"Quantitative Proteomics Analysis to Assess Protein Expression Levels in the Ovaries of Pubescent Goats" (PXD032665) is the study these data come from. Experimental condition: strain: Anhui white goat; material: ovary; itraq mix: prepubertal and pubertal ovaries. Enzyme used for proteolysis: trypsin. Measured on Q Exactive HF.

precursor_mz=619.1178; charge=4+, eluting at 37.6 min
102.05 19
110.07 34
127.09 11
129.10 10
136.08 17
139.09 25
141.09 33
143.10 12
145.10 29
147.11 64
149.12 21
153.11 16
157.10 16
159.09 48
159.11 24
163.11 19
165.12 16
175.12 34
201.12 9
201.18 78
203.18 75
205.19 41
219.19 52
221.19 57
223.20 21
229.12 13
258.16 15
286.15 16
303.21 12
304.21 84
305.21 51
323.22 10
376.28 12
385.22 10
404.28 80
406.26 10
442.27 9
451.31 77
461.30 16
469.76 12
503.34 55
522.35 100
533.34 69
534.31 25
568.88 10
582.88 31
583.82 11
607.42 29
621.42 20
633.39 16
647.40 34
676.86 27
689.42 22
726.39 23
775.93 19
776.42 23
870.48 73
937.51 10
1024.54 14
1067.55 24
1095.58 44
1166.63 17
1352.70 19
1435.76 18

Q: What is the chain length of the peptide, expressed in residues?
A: 15 amino acid residues.

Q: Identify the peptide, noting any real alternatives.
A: (itraq8)-TAGVK(itraq8)VETTEDLVAK(itraq8)
Probability correct: 0.99

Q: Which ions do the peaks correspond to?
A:
| m/z | ion |
|---|---|
| 451.31 | y1 |
| 522.35 | y2 |
| 621.42 | y3 |
| 406.26 | b1 |
| 534.31 | b3 |
| 633.39 | b4 |
| 533.34 | b5^2+ |
| 582.88 | b6^2+ |
| 647.40 | b7^2+ |
| 870.48 | b11^2+ |
| 689.42 | b8-NH3^2+ |
| 102.05 | immonium E |
| 305.21 | cleaved tag |

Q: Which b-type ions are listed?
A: b1, b3, b4, b5, b6, b7 and b11.

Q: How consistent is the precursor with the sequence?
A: The error is -5.9 ppm, given a calculated m/z of 619.1215.

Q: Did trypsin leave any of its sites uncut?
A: After K5; 1 in total.